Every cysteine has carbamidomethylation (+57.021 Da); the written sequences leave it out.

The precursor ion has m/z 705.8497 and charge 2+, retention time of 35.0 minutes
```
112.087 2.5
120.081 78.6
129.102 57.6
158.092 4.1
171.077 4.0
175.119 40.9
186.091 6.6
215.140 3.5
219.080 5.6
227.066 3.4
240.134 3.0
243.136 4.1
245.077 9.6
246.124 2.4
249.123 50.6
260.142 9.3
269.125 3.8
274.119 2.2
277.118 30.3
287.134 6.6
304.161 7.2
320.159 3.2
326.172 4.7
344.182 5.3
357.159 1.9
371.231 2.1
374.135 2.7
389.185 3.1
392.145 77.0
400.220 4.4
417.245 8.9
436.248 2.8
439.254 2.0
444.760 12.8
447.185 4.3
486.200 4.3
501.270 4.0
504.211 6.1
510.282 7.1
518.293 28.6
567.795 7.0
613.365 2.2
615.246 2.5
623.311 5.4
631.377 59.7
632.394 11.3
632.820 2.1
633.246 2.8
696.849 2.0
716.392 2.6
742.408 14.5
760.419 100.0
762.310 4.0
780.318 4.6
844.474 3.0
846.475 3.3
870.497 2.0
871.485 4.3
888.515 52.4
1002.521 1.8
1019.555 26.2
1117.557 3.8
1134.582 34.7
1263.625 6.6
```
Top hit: FEDMKELTLER
Confidence in the match: 99%
PTMs: none
Elemental formula: C61H99N15O21S
Calculated monoisotopic mass: 1409.6861 Da
Mass error: -0.9 ppm
Explained intensity: 85%
Cleavages seen: 10 of 10
Precursor neutral mass: 1409.685 Da
Order not shown by the fragments: none
Assigned peaks:
imm(R-NH3): 112.087
imm(F): 120.081
y1-NH3: 158.092
y1: 175.119
int(LT): 215.140
int(ED-H2O): 227.066
int(ED): 245.077
a2: 249.123
int(MK): 260.142
b2: 277.118
y2-NH3: 287.134
y2: 304.161
int(ELT-H2O): 326.172
int(ELT): 344.182
int(KEL): 371.231
b3-H2O: 374.135
int(MKE): 389.185
b3: 392.145
y3-NH3: 400.220
y3: 417.245
y7-NH3++: 436.248
y7++: 444.760
y4-NH3: 501.270
int(EDMK): 504.211
y8++: 510.282
y4: 518.293
y9++: 567.795
y5-H2O: 613.365
y10-H2O++: 623.311
y5: 631.377
p-H2O++: 696.849
y6-H2O: 742.408
y6: 760.419
b6-H2O: 762.310
b6: 780.318
y7-H2O: 870.497
y7-NH3: 871.485
y7: 888.515
y8-NH3: 1002.521
y8: 1019.555
y9-NH3: 1117.557
y9: 1134.582
y10: 1263.625

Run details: The sample: run type: standard. Fragmentation technique: HCD. The sample consists of synthetic peptides.